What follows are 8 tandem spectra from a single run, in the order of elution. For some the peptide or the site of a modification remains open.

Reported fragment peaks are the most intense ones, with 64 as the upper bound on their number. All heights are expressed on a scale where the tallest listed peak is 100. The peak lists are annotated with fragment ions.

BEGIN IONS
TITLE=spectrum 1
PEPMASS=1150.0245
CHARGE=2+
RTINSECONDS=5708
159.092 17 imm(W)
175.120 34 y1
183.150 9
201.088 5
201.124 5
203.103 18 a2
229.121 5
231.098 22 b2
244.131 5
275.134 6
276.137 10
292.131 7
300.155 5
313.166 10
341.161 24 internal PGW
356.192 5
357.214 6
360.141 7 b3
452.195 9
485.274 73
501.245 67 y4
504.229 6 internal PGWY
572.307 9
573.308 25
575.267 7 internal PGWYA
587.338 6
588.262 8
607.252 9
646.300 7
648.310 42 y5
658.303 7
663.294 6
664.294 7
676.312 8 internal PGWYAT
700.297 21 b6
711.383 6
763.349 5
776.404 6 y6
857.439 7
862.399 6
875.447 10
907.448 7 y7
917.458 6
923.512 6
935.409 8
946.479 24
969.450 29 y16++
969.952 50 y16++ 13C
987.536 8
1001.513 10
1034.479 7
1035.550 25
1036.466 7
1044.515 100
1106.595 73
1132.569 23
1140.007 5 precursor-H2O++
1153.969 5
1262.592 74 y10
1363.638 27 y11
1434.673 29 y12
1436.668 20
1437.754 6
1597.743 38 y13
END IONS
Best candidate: TEEPGWYATPEEMKFPNDR as its M+2 isotope (confident, 99%)
Modified residues: none
Order not fixed by the main ion series: T1-E2, P4-W6, P10-E12, P16-D18

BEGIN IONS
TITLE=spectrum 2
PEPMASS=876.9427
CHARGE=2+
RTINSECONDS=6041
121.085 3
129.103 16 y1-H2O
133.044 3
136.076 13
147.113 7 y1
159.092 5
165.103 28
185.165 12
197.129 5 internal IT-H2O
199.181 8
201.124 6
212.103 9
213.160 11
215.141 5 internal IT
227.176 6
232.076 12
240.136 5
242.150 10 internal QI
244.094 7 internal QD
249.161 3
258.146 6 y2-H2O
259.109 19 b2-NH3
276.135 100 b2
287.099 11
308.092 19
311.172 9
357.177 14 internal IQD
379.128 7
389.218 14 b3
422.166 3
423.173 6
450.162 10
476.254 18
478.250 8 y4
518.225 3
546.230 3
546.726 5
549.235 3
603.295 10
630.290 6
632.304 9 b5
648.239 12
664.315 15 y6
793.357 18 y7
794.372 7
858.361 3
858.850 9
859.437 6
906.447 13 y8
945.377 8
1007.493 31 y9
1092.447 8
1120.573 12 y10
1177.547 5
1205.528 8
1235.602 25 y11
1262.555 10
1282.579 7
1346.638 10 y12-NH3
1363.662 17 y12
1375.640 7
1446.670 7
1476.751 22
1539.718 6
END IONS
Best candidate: FQIQDITIEGETTEK as its M+1 isotope (confident, 99%)
Modified residues: none
Order not fixed by the main ion series: F1-Q2, G10-E11, T12-E14

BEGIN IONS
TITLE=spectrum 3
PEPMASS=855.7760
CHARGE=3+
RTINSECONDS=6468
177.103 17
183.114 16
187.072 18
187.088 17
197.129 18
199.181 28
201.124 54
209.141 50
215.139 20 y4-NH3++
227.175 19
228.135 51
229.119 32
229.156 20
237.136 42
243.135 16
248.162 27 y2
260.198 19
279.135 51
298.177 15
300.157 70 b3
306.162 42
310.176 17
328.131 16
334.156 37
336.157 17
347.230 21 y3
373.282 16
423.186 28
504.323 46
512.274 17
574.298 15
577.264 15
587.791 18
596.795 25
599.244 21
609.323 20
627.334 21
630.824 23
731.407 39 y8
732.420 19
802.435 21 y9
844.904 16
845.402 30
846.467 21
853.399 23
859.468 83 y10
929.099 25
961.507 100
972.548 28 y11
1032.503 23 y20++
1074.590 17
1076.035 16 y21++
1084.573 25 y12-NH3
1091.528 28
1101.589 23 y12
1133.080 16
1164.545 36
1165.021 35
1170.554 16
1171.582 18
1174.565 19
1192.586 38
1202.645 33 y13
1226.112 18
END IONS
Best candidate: IGELSNDDFEKITELGAGNGGVVTK as its M+2 isotope (fairly confident, 90%)
Modified residues: none
Order not fixed by the main ion series: I1-E3, N6-I12, G18-V22, T24-K25

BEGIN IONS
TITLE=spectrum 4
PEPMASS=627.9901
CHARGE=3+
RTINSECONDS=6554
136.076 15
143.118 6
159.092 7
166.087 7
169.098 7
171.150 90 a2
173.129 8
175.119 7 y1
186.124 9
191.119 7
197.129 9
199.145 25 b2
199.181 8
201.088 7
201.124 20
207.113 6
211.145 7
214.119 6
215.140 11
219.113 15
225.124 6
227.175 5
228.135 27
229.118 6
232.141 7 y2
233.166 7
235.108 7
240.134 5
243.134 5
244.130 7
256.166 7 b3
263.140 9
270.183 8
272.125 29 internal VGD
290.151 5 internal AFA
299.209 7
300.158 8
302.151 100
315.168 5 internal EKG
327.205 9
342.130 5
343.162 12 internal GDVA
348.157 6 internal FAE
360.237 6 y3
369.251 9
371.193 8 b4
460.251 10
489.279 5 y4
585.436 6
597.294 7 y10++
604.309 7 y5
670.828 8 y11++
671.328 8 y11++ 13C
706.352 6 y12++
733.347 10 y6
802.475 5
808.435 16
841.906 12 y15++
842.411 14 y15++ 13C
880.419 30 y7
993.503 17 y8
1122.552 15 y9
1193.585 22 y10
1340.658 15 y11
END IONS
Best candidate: VVGDVAFAEIFEDEKGR as its M+1 isotope (confident, 99%)
Modified residues: none
Order not fixed by the main ion series: none

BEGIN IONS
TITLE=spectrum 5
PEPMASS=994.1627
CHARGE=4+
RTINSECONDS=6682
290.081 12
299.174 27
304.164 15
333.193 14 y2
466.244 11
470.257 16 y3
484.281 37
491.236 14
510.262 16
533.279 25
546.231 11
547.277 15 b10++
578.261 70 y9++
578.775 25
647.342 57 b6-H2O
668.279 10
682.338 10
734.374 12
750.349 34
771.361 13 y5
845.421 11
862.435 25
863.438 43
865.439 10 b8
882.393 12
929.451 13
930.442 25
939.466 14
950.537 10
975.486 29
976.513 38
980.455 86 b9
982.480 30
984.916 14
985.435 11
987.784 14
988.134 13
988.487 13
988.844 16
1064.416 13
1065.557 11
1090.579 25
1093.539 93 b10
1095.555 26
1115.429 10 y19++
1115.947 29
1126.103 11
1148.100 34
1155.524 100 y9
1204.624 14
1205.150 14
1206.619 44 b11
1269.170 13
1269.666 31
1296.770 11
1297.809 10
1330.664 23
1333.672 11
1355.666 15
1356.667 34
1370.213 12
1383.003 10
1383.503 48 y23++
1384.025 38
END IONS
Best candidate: VMPHISAEDLLSC(+57.02)C(+57.02)ETC(+57.02)GM(+15.99)GC(+57.02)N(+0.98)GGYPESAWDHWK as its M+2 isotope (leaning, 80%) / VMPHISAEDLLSC(+57.02)C(+57.02)ETC(+57.02)GM(+15.99)GC(+57.02)NGGYPESAWDHWK as its M+3 isotope (doubtful, 5%)
Deamidation and a 13C precursor both add about 1 Da.

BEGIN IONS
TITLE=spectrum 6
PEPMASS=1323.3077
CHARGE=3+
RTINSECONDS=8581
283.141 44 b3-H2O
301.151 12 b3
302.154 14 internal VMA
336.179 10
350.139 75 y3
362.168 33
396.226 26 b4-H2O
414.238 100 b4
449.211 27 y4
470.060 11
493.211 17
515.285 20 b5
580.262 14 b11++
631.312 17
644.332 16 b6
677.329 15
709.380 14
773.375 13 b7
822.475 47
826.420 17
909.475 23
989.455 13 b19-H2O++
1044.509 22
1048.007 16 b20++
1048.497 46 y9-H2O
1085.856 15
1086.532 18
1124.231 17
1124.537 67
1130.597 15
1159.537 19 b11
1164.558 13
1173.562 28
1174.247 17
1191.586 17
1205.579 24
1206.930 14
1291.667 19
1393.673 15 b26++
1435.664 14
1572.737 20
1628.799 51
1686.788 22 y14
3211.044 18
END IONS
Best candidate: GDKITEEEADAILAGHEDTVKGEVDYNELIDFVMAE as its M+2 isotope (leaning, 80%) / GDKITEEEADAILAGHEDTVKGEVDYN(+0.98)ELIDFVMAE as its M+1 isotope (doubtful, 5%)
Deamidation and a 13C precursor both add about 1 Da.

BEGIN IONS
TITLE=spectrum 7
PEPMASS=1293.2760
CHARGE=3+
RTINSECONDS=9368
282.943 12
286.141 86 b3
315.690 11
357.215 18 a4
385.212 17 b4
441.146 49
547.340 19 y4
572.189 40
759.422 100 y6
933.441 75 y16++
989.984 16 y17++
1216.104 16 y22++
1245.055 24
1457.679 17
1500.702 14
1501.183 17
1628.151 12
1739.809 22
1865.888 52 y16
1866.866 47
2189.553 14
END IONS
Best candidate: DIGVTDFESYSC(+57.02)APGNALLPDFFLDEAGDPDKLMR as its M+2 isotope (tentative, 60%)

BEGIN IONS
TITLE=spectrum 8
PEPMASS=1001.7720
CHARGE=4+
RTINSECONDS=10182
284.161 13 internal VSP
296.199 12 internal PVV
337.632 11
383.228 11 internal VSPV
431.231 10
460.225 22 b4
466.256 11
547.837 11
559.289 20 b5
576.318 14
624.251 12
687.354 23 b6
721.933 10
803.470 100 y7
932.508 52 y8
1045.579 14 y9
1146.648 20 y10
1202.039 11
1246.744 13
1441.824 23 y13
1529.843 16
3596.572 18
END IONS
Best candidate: MSLQVQPVDENFNNLEEWVTVSPVVTLEPADIIFK as its M+3 isotope (tentative, 50%)

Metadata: The sample comes from Nematostella vectensis. Recorded for this sample: material: whole polyps (3 females pooled); strain: North Carolina population; treatment: control (20 °C, normal conditions). For digestion, trypsin was used. Acquisition: HCD on Q Exactive.